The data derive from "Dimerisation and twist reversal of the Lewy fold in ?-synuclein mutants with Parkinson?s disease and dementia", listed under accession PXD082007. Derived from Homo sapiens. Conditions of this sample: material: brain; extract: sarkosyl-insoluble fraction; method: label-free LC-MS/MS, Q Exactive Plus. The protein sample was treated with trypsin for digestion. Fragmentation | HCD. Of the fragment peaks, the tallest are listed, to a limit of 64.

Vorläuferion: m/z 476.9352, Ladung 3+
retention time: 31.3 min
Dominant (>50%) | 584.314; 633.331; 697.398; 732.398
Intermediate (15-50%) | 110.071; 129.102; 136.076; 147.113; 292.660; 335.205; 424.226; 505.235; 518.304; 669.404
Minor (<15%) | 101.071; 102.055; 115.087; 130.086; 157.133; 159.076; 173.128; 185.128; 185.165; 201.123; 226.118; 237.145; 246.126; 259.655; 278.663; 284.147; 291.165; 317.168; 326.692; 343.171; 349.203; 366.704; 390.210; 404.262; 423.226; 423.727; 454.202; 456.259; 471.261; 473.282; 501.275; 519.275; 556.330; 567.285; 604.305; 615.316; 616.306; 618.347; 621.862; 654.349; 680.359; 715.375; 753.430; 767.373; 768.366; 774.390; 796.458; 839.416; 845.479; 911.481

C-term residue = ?
Lysine (K).

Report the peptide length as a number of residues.
The peptide has 12 residues.

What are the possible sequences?
  GERLQIVN[Deamidated]NTRK: 99%

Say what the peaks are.
* 101.071 = Q immonium
* 102.055 = E immonium
* 129.102 = y1-H2O
* 130.086 = y1-NH3
* 147.113 = y1
* 159.076 = a2
* 259.655 = y4++
* 284.147 = b5-NH3++
* 292.660 = b5++
* 317.168 = y5++
* 343.171 = b3
* 349.203 = b6++
* 366.704 = y6++
* 404.262 = y3
* 456.259 = b4
* 471.261 = prec-NH3+++
* 501.275 = y4-NH3
* 518.304 = y4
* 567.285 = b5-NH3
* 584.314 = b5
* 615.316 = y5-H2O
* 616.306 = y5-NH3
* 621.862 = y10++
* 633.331 = y5
* 669.404 = a6
* 697.398 = b6
* 715.375 = y6-NH3
* 732.398 = y6
* 796.458 = b7
* 845.479 = y7
* 911.481 = b8

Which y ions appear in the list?
y1, y3, y4, y5, y6, y7 and y10.

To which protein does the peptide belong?
Isoform 2 of Proto-oncogene tyrosine-protein kinase Src (SRC, P12931-2), residues 108 to 119; number of other genes with the same peptide: 1.